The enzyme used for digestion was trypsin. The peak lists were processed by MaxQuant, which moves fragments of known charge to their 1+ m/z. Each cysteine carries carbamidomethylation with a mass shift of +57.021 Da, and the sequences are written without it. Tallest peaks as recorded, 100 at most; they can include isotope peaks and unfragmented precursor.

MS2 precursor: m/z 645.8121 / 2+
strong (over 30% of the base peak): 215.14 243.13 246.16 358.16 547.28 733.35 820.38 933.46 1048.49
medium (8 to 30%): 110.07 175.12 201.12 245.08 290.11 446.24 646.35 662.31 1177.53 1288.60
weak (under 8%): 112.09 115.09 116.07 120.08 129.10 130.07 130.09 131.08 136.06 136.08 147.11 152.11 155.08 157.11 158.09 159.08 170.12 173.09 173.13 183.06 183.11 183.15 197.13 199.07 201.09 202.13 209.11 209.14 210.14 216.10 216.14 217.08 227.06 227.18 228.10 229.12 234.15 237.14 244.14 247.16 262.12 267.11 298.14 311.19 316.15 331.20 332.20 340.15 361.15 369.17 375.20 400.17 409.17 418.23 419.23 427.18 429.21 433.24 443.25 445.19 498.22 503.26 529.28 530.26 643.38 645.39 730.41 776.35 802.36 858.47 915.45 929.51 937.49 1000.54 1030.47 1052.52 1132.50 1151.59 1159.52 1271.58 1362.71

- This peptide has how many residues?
  It contains 12 residues.

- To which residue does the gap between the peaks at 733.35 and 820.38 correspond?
  Observed difference: 87.03. Matching residue: serine (S). Residue mass: 87.03.

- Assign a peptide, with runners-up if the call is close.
  LEDLSADTAEAR
Reliability: very strong, 99%
Competing matches: none close

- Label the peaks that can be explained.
  112.09	immonium R-17
131.08	SA-28 internal
155.08	TA-18 internal
157.11	y1-18
158.09	y1-17
159.08	SA internal
173.09	TA internal
173.13	LS-28 internal
175.12	y1
183.11	LS-18 internal
199.07	DT-18 internal
201.09	AE internal
201.12	LS internal
202.13	LS internal isotope
215.14	a2
216.14	a2 isotope
217.08	DT internal
227.06	ED-18 internal
229.12	DL internal
243.13	b2
244.14	b2 isotope
245.08	ED internal
246.16	y2
247.16	y2 isotope
298.14	DLS-18 internal
316.15	DLS internal
340.15	b3-18
358.16	b3
375.20	y3
429.21	y4-17
445.19	EDLS internal
446.24	y4
529.28	y5-18
530.26	y5-17
547.28	y5
662.31	y6
733.35	y7
820.38	y8
915.45	y9-18
933.46	y9
1030.47	y10-18
1048.49	y10
1159.52	y11-18
1177.53	y11